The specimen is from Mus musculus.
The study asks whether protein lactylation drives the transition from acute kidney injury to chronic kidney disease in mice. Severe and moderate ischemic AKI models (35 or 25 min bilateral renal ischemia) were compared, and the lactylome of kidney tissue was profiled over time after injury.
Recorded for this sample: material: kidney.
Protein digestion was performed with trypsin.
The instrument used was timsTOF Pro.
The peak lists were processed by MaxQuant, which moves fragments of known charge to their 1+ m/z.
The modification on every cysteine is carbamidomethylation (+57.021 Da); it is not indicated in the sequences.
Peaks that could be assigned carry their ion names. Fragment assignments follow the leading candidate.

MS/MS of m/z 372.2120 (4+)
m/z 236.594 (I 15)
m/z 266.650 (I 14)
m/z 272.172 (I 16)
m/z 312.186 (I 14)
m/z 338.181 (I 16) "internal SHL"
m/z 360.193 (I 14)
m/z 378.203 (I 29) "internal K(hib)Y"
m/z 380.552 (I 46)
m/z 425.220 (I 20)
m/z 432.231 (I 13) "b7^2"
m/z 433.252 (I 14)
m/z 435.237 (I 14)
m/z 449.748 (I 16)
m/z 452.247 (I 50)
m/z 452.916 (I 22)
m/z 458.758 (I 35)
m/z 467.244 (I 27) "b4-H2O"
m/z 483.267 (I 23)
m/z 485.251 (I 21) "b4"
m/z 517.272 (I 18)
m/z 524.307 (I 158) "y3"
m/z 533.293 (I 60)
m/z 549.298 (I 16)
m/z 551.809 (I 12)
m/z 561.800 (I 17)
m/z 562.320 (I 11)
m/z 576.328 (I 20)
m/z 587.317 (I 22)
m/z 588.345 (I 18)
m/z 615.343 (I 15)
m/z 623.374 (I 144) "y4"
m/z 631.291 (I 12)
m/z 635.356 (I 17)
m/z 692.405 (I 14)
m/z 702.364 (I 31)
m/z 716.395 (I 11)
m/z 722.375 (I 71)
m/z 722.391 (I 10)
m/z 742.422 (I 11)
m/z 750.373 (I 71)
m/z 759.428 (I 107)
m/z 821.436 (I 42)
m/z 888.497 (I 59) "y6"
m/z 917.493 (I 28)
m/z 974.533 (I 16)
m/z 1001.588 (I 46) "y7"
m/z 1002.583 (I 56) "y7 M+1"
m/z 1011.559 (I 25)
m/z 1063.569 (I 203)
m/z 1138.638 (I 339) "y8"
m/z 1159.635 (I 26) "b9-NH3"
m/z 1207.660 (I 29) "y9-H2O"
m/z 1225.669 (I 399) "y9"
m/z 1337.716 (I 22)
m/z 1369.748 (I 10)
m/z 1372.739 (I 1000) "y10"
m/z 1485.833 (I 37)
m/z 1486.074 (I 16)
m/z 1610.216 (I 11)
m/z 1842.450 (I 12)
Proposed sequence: IFSHLQHVK(hib)YK
Estimated confidence: likely, 70%
Close rivals: IFSHLQHVKYK(hib) (unlikely, 10%)
Neutral mass: 1484.819 Da